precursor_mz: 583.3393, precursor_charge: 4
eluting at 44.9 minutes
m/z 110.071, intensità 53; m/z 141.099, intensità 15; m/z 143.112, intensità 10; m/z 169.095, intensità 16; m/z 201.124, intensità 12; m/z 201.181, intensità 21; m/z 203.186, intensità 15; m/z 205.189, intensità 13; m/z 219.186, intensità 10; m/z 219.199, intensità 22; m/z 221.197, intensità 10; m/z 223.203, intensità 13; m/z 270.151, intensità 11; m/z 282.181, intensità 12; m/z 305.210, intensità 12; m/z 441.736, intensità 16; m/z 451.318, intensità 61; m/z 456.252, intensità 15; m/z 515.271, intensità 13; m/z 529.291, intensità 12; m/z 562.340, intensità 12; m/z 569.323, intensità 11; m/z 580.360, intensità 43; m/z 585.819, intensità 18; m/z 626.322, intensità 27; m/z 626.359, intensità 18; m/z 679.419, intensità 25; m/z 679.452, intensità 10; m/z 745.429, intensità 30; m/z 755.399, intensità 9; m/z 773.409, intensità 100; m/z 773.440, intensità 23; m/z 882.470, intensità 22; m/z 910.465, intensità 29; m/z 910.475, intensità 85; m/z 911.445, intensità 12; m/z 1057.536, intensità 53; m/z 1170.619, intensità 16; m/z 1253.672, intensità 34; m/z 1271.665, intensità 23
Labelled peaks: y1 (451.318) | y2 (580.360) | y3 (679.419) | b2 (569.323) | b4 (773.409) | b5 (910.475) | b6 (1057.536) | b7 (1170.619) | b7^2 (585.819) | b8 (1271.665) | y2-H2O (562.340) | b4-H2O (755.399) | b8-H2O (1253.672) | a5 (882.470) | PA internal (169.095) | PAL internal (282.181) | imm. H (110.071) | cleaved tag (305.210)
Best candidate: (itraq8)-TYGFHFITPALVVEK(itraq8) (prob. 0.99)
Modifications: an iTRAQ 8-plex tag on the N-terminus and an iTRAQ 8-plex tag on K15
Calculated mass: 2329.3296 Da
Explained intensity: 63%
Bond coverage: 9 of 14
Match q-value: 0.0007
Protein match: Dynein light intermediate chain (DYNC1LI2, A0ABI7W4X0)
Location: 291-305
Protein's organism: Felis catus
Measured neutral mass: 2329.328 Da
Stretches of unproven order: T1-Y2, G3-F4, P9-V12

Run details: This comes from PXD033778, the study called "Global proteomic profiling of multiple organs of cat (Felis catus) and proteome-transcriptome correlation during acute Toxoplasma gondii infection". The sample was obtained from Felis catus. Sample conditions: time: 7 days post-infection. The proteins had been digested by trypsin. Acquisition was done on TripleTOF 5600.